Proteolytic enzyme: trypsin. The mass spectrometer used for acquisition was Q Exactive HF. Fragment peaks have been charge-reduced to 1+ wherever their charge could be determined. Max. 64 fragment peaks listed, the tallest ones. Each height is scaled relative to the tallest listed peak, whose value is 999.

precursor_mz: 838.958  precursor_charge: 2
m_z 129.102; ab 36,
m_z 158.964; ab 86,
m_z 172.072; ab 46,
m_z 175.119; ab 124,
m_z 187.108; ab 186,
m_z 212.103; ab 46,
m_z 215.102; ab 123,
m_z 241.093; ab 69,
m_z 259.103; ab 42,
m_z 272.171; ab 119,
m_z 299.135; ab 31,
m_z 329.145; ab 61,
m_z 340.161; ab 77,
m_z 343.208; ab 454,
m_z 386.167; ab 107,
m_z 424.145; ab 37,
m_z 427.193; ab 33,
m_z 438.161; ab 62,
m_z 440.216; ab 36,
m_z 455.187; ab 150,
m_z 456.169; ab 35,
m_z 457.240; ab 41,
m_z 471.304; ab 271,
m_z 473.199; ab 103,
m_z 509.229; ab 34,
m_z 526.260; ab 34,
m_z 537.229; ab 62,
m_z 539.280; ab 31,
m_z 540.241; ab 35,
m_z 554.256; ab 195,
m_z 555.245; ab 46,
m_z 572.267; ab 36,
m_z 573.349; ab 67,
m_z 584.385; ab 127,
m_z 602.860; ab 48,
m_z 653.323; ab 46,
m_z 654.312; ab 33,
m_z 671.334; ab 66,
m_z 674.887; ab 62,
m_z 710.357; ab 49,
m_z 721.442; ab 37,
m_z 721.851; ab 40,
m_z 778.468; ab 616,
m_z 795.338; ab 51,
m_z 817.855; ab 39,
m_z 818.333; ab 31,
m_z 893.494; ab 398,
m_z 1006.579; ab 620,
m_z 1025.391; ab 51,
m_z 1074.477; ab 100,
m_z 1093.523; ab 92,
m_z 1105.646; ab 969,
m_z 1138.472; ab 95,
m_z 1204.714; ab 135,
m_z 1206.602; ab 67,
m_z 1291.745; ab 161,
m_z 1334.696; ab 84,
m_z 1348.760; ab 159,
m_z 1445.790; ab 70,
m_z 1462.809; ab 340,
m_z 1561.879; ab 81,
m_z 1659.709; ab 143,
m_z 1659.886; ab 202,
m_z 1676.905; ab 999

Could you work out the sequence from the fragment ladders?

For precursor m/z 838.958 and charge 2+: neutral mass 1675.901 Da.

y ions in order from the C-terminus, measured from water plus a proton (19.018):
y1 175.119: +156.101 = R
y3 343.208: +168.089 = a gap that could be A + P
y4 471.304: +128.096 = K
y5 584.385: +113.081 = L/I
y6 721.442: +137.057 = H
y7 778.468: +57.026 = G
y8 893.494: +115.026 = D
y9 1006.579: +113.085 = L/I
y10 1105.646: +99.067 = V
y11 1204.714: +99.068 = V
y12 1291.745: +87.031 = S
y13 1348.760: +57.015 = G
y14 1462.809: +114.049 = N
y15 1561.879: +99.070 = V
End of the y ladder to MH+: 115.03 = D

b series from the N-terminal end, starting value H+ (1.007):
b2 215.102: +214.095 = a gap that could be D + V
b3 329.145: +114.043 = N
b4 386.167: +57.022 = G
b5 473.199: +87.032 = S
b6 572.267: +99.068 = V
b7 671.334: +99.067 = V
b ion 1093.523: +422.189 = a stretch that the mass alone does not identify
b ion 1206.602: +113.079 = L/I
b ion 1334.696: +128.094 = K
From the last b ion to the whole peptide (MH+ - H2O): 324.20 = a stretch that the mass alone does not identify

Result: DVNGSVVLDGHLK(168.089 Da)R, incomplete where a mass is shown. Read L as L or I.

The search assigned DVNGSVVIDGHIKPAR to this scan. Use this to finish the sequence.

168.089 = PA (calculated 168.090)
The peptide's calculated mass is 1675.901 Da.

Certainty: 0.99
Fragment assignments: 1676.91 = parent | 1105.65 = y10 | 1006.58 = y9 | 778.47 = y7 | 343.21 = y3 | 893.49 = y8 | 1462.81 = y14 | 471.30 = y4 | 554.26 = b6-H2O | 187.11 = a2 | 1291.75 = y12 | 1348.76 = y13 | 455.19 = b5-H2O | 1204.71 = y11 | 584.39 = y5 | 175.12 = y1 | 215.10 = b2 | 386.17 = b4 | 473.20 = b5 | 1093.52 = b11 | 1334.70 = b13 | 1561.88 = y15 | 1445.79 = y14-NH3 | 241.09 = int NGS-H2O | 1206.60 = b12 | 671.33 = b7 | 674.89 = y13++ | 329.15 = b3 | 602.86 = y11++ | 172.07 = int NG | 653.32 = b7-H2O | 555.25 = b6-NH3 | 259.10 = int NGS | 721.44 = y6 | 572.27 = b6 | 456.17 = b5-NH3 | 654.31 = b7-NH3